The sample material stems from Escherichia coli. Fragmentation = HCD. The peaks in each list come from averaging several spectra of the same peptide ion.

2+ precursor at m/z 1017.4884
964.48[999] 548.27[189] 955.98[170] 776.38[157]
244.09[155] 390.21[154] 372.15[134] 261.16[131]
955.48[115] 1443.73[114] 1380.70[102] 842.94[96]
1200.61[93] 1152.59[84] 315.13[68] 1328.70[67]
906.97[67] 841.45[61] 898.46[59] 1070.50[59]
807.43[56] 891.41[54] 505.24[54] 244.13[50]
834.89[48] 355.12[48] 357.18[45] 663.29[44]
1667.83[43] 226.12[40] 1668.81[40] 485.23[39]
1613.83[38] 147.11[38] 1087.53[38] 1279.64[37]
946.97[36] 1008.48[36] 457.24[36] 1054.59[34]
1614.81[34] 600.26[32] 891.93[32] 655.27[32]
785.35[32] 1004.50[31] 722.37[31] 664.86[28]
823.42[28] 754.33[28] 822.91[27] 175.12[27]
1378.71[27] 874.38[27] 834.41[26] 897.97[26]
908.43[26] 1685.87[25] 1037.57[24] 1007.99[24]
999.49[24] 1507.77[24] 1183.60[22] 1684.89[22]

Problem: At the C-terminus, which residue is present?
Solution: Lysine, written K.

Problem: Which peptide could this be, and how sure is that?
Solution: DQAGIDK(cm)IMIDLDGTENK (prob. 99%)

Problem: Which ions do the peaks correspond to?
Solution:
147.11: y1
244.09: b2
244.13: y2-NH3
261.16: y2
315.13: b3
355.12: b4-NH3
357.18: int AGID
372.15: b4
457.24: a5
485.23: b5
548.27: y5
600.26: b6
663.29: y6
776.38: y7
874.38: y8-NH3
891.41: y8
1004.50: y9
1008.48: p-H2O++

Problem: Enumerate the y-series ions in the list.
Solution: y1, y2, y5, y6, y7, y8 and y9.